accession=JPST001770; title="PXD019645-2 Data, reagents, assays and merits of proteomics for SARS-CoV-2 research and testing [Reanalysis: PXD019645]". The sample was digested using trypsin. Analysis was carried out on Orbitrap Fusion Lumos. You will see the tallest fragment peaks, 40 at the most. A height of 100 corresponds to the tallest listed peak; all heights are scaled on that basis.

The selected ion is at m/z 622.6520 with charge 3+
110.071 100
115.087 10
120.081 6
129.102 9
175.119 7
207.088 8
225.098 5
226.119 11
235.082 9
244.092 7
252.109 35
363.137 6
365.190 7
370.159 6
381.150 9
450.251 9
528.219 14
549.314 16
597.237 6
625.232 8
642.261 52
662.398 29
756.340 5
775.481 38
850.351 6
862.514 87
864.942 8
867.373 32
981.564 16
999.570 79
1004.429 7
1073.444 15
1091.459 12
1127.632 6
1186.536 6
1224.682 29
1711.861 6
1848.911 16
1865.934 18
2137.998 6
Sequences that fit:
1. HNEFNPQHSLLVQFR (99%)
Modified residues: none
Monoisotopic mass: 1864.9333 Da
Matched intensity: 91%
Cleavages seen: 12 of 14
Fragment annotation: y1+ (175.119), y4+ (549.314), y5+ (662.398), y6+ (775.481), y7+ (862.514), y8+ (999.570), y9+ (1127.632), y10+ (1224.682), y14++ (864.942), b2+ (252.109), b3+ (381.150), b4+ (528.219), b5+ (642.261), b6++ (370.159), b7+ (867.373), b8+ (1004.429), b9+ (1091.459), y8-H2O+ (981.564), y14-NH3+ (1711.861), b2-NH3+ (235.082), b3-H2O+ (363.137), b5-NH3+ (625.232), b7-NH3+ (850.351), b9-H2O+ (1073.444), b10-H2O+ (1186.536), precursor+ (1865.934), HS-H2O internal (207.088), HS internal (225.098), PQ internal (226.119), NE internal (244.092), Imm-H (110.071), Imm-F (120.081)